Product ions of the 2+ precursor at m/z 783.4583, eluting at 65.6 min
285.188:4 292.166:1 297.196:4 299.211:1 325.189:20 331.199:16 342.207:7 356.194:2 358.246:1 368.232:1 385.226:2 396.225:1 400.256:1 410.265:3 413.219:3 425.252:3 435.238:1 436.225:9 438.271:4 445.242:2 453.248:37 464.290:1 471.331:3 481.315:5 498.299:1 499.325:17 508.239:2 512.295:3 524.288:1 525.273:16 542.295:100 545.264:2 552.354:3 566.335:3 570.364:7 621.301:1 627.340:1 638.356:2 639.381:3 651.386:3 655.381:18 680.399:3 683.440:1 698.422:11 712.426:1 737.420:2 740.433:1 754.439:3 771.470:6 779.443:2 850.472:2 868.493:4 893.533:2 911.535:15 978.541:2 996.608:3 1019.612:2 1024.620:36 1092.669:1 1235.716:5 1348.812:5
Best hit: GKVTIAQGGVLPNIQA
Reliability: 0.99
Mods: none | Elemental formula: C69H120N20O21 | Backbone bonds with an ion: 8 of 15 | Order taken from the database: G1-I5, G8-V10, Q15-A16
Ion assignments: 325.189 internal LPN; 331.199 y3+; 356.194 internal NIQ; 368.232 b4-H2O+; 438.271 internal LPNI; 445.242 y4+; 453.248 internal PNIQ; 471.331 a5+; 481.315 b5-H2O+; 499.325 b5+; 525.273 y5-NH3+; 542.295 y5+; 552.354 b6-H2O+; 570.364 b6+; 638.356 y6-NH3+; 655.381 y6+; 698.422 b7+; 868.493 y9+; 911.535 b10+; 1024.620 b11+; 1235.716 b13+; 1348.812 b14+

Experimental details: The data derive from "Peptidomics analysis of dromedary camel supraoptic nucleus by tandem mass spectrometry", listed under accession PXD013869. Sample: Camelus dromedarius. These are peptides measured without any protease digest. Instrument = impact HD.